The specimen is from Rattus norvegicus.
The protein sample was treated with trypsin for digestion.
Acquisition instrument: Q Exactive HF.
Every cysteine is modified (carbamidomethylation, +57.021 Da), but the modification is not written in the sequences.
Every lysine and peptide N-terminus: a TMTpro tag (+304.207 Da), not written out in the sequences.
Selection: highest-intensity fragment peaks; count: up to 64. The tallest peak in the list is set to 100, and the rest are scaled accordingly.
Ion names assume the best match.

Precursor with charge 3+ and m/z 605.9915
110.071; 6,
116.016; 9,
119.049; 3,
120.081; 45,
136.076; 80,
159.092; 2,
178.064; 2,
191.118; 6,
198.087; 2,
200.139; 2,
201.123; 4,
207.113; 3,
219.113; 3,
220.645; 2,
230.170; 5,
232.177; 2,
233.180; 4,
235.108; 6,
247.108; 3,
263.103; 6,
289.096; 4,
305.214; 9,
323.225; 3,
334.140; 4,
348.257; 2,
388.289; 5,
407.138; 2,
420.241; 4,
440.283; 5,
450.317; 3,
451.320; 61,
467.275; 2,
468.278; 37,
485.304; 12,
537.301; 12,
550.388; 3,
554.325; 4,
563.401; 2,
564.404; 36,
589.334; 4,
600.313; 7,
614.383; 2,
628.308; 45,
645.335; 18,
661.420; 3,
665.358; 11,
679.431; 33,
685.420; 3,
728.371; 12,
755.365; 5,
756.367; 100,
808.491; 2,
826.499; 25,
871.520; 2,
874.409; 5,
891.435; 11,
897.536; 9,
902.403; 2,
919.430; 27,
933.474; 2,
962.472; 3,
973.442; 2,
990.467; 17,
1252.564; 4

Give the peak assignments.
451.320 [y1], 564.404 [y2], 679.431 [y3], 826.499 [y4], 897.536 [y5], 468.278 [b1], 628.308 [b2], 756.367 [b3], 919.430 [b4], 990.467 [b5], 1252.564 [b7], 661.420 [y3-H2O], 808.491 [y4-H2O], 902.403 [b4-NH3], 973.442 [b5-NH3], 440.283 [a1], 728.371 [a3], 891.435 [a4], 962.472 [a5], 600.313 [p-NH3^3+], 191.118 [internal AF-CO], 207.113 [internal YA-CO], 219.113 [internal AF], 235.108 [internal YA], 263.103 [internal FD], 289.096 [internal CQ], 334.140 [internal AFD], 120.081 [imm(F)], 136.076 [imm(Y)], 305.214 [tag ion]

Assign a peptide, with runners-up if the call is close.
YCQYAFDLK [0.99]

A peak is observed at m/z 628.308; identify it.
The signal at m/z 628.308 corresponds to b2, namely the first 2 residues (YC), charge 1+.